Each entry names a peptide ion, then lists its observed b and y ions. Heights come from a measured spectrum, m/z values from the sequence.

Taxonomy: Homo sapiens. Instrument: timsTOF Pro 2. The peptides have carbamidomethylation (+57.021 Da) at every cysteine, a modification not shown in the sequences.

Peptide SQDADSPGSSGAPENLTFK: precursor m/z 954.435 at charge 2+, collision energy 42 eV
```
(294.181 : 7) = y2
(395.229 : 61) = y3
(517.189 : 63) = b5
(604.221 : 62) = b6
(622.356 : 61) = y5
(758.295 : 66) = b8
(845.327 : 89) = b9
(848.451 : 7) = y7
(976.510 : 100) = y9
(1060.418 : 53) = b12
(1063.542 : 50) = y10
(1304.648 : 9) = y13
(1391.680 : 33) = y14
(1400.556 : 7) = b15
(1577.744 : 27) = y16
```

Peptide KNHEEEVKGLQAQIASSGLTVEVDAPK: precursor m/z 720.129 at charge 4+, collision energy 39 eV
```
(315.203 : 63) = y3
(384.170 : 62) = b6²⁺
(430.230 : 43) = y4
(497.751 : 40) = b8²⁺
(509.247 : 55) = b4
(526.262 : 46) = b9²⁺
(529.298 : 35) = y5
(582.804 : 34) = b10²⁺
(638.289 : 23) = b5
(658.341 : 55) = y6
(682.352 : 25) = b12²⁺
(746.381 : 34) = b13²⁺
(757.409 : 100) = y7
(767.332 : 23) = b6
(802.923 : 44) = b14²⁺
(838.442 : 43) = b15²⁺
(858.457 : 34) = y8
(866.400 : 34) = b7
(925.474 : 45) = b17²⁺
(953.984 : 30) = b18²⁺
(971.541 : 3) = y9
(994.495 : 22) = b8
(1010.527 : 32) = b19²⁺
(1028.562 : 22) = y10
(1061.050 : 45) = b20²⁺
(1110.585 : 47) = b21²⁺
(1115.594 : 23) = y11
(1202.626 : 21) = y12
(1273.663 : 4) = y13
(1292.659 : 23) = b11
(1386.747 : 17) = y14
```

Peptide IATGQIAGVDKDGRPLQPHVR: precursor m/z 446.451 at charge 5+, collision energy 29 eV
```
(411.246 : 53) = y3
(423.751 : 57) = y7²⁺
(471.256 : 23) = b5
(501.801 : 55) = y8²⁺
(508.299 : 63) = y4
(530.312 : 78) = y9²⁺
(587.826 : 100) = y10²⁺
(636.358 : 43) = y5
(651.873 : 34) = y11²⁺
(709.387 : 70) = y12²⁺
(749.442 : 52) = y6
(758.921 : 31) = y13²⁺
(787.432 : 89) = y14²⁺
(822.950 : 75) = y15²⁺
(846.494 : 67) = y7
(943.521 : 46) = y17²⁺
(1002.596 : 24) = y8
```

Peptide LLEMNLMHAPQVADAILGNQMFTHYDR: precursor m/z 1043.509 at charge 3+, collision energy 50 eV
```
(227.175 : 14) = b2
(290.146 : 40) = y2
(356.218 : 15) = b3
(419.696 : 27) = y6²⁺
(453.209 : 15) = y3
(485.216 : 17) = y7²⁺
(487.258 : 15) = b4
(491.746 : 30) = b8²⁺
(527.265 : 26) = b9²⁺
(549.245 : 16) = y8²⁺
(575.791 : 29) = b10²⁺
(590.268 : 42) = y4
(601.301 : 29) = b5
(606.267 : 40) = y9²⁺
(634.777 : 18) = y10²⁺
(639.820 : 24) = b11²⁺
(689.354 : 26) = b12²⁺
(691.316 : 100) = y5
(691.320 : 23) = y11²⁺
(714.385 : 24) = b6
(724.873 : 7) = b13²⁺
(747.862 : 26) = y12²⁺
(782.387 : 34) = b14²⁺
(783.380 : 54) = y13²⁺
(817.905 : 56) = b15²⁺
(838.384 : 24) = y6
(840.894 : 23) = y14²⁺
(845.426 : 20) = b7
(874.447 : 18) = b16²⁺
(876.412 : 26) = y15²⁺
(925.946 : 22) = y16²⁺
(969.425 : 13) = y7
(982.485 : 16) = b8
(1016.521 : 22) = b19²⁺
(1038.502 : 72) = y18²⁺
(1053.522 : 30) = b9
(1074.021 : 11) = y19²⁺
(1097.483 : 14) = y8
(1142.550 : 8) = y20²⁺
(1150.575 : 10) = b10
(1208.070 : 7) = y21²⁺
(1211.526 : 16) = y9
(1219.605 : 14) = b22²⁺
(1264.612 : 14) = y22²⁺
(1268.548 : 24) = y10
(1278.633 : 16) = b11
(1321.634 : 9) = y23²⁺
(1338.658 : 24) = b24²⁺
(1377.702 : 13) = b12
(1381.632 : 25) = y11
(1387.154 : 16) = y24²⁺
(1420.190 : 5) = b25²⁺
(1451.675 : 19) = y25²⁺
(1563.766 : 14) = b14
(1565.753 : 11) = y13
(1634.803 : 12) = b15
```

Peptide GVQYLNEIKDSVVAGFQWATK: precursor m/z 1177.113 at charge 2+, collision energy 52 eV
```
(285.156 : 100) = b3
(448.219 : 55) = b4
(505.277 : 53) = y4
(633.336 : 60) = y5
(804.389 : 64) = b7
(837.425 : 53) = y7
(908.462 : 55) = y8
(1007.531 : 26) = y9
(1106.599 : 33) = y10
(1193.631 : 6) = y11
(1346.695 : 23) = b12
(1445.763 : 22) = b13
```

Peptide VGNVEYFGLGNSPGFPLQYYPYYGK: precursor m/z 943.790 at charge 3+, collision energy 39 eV
```
(367.198 : 50) = y3
(499.251 : 42) = b5
(530.261 : 28) = y4
(541.253 : 22) = y8²⁺
(627.314 : 44) = y5
(646.322 : 39) = y10²⁺
(662.314 : 20) = b6
(790.377 : 19) = y6
(796.893 : 100) = y13²⁺
(809.383 : 24) = b7
(840.409 : 20) = y14²⁺
(866.404 : 39) = b8
(925.941 : 31) = y16²⁺
(953.440 : 38) = y7
(979.488 : 31) = b9
(1010.994 : 30) = y18²⁺
(1036.510 : 7) = b10
(1081.499 : 24) = y8
(1150.553 : 15) = b11
(1194.583 : 18) = y9
(1237.585 : 20) = b12
(1291.636 : 8) = y10
(1334.638 : 24) = b13
(1391.659 : 15) = b14
(1495.726 : 11) = y12
(1538.727 : 19) = b15
(1592.778 : 14) = y13
```

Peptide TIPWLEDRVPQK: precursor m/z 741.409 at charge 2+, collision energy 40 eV
```
(215.139 : 9) = b2
(275.171 : 28) = y2
(312.192 : 36) = b3
(372.224 : 20) = y3
(471.293 : 20) = y4
(498.271 : 22) = b4
(611.355 : 12) = b5
(627.394 : 26) = y5
(742.421 : 66) = y6
(855.425 : 13) = b7
(871.463 : 100) = y7
(984.547 : 80) = y8
(1011.526 : 20) = b8
(1110.594 : 13) = b9
(1170.627 : 16) = y9
(1267.679 : 48) = y10
(1335.706 : 9) = b11
```

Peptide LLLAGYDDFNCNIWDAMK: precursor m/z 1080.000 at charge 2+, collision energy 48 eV
```
(227.175 : 50) = b2
(340.259 : 71) = b3
(349.190 : 33) = y3
(411.297 : 26) = b4
(464.217 : 54) = y4
(468.318 : 28) = b5
(631.381 : 26) = b6
(650.297 : 100) = y5
(746.408 : 47) = b7
(763.381 : 38) = y6
(861.435 : 26) = b8
(877.424 : 51) = y7
(1008.504 : 18) = b9
(1037.454 : 22) = y8
(1122.547 : 14) = b10
(1151.497 : 37) = y9
(1282.577 : 21) = b11
(1298.566 : 13) = y10
(1396.620 : 15) = b12
(1413.593 : 21) = y11
(1509.704 : 16) = b13
(1528.620 : 17) = y12
(1691.683 : 26) = y13
(1695.784 : 4) = b14
```

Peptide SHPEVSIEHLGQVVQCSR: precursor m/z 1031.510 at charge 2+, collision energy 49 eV
```
(451.194 : 73) = b4
(550.240 : 52) = y4
(550.262 : 100) = b5
(649.309 : 43) = y5
(933.457 : 45) = y8
(1129.564 : 74) = b10
(1314.644 : 9) = b12
(1512.759 : 9) = y13
```

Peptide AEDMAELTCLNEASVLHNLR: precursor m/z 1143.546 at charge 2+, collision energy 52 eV
```
(316.114 : 67) = b3
(402.246 : 67) = y3
(518.192 : 50) = b5
(539.305 : 77) = y4
(647.234 : 50) = b6
(652.389 : 49) = y5
(751.457 : 19) = y6
(760.318 : 100) = b7
(838.489 : 44) = y7
(909.526 : 57) = y8
(1038.569 : 26) = y9
(1134.481 : 28) = b10
(1152.612 : 20) = y10
(1265.696 : 34) = y11
(1377.566 : 25) = b12
(1425.727 : 45) = y12
(1526.774 : 34) = y13
```

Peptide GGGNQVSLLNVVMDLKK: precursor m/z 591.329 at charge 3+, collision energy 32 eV
```
(286.115 : 43) = b4
(367.217 : 55) = y6²⁺
(388.292 : 38) = y3
(414.173 : 50) = b5
(473.773 : 48) = y8²⁺
(503.319 : 29) = y4
(513.242 : 32) = b6
(530.315 : 59) = y9²⁺
(586.857 : 35) = y10²⁺
(600.274 : 37) = b7
(630.373 : 73) = y11²⁺
(634.359 : 100) = y5
(679.907 : 47) = y12²⁺
(713.358 : 45) = b8
(733.428 : 66) = y6
(743.937 : 44) = y13²⁺
(826.442 : 36) = b9
(829.469 : 56) = y15²⁺
(832.496 : 42) = y7
(940.485 : 38) = b10
(946.539 : 64) = y8
(1039.553 : 29) = b11
(1059.623 : 46) = y9
(1172.707 : 23) = y10
(1259.739 : 15) = y11
(1384.689 : 47) = b14
```

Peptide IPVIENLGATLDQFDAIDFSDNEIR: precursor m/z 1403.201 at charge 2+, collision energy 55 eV
```
(288.203 : 43) = y2
(531.289 : 37) = y4
(552.339 : 25) = b5
(646.315 : 67) = y5
(666.382 : 60) = b6
(733.348 : 50) = y6
(779.466 : 98) = b7
(836.488 : 60) = b8
(880.416 : 100) = y7
(907.525 : 52) = b9
(995.443 : 63) = y8
(1008.572 : 44) = b10
(1121.656 : 33) = b11
(1179.564 : 21) = y10
(1236.683 : 36) = b12
(1364.742 : 25) = b13
(1441.659 : 7) = y12
```

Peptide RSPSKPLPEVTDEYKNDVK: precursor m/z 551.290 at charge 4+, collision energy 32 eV
```
(246.181 : 49) = y2
(383.732 : 84) = b7²⁺
(428.225 : 58) = b4
(432.259 : 51) = b8²⁺
(475.251 : 52) = y4
(556.267 : 79) = y9²⁺
(556.320 : 60) = b5
(603.346 : 41) = y5
(653.373 : 60) = b6
(654.351 : 57) = b12²⁺
(670.322 : 100) = y11²⁺
(718.849 : 89) = y12²⁺
(718.873 : 55) = b13²⁺
(766.409 : 32) = y6
(766.457 : 41) = b7
(823.917 : 59) = y14²⁺
(895.452 : 53) = y7
(978.987 : 42) = b17²⁺
(1010.479 : 36) = y8
(1091.621 : 57) = b10
(1111.527 : 26) = y9
(1210.595 : 34) = y10
(1436.690 : 20) = y12
```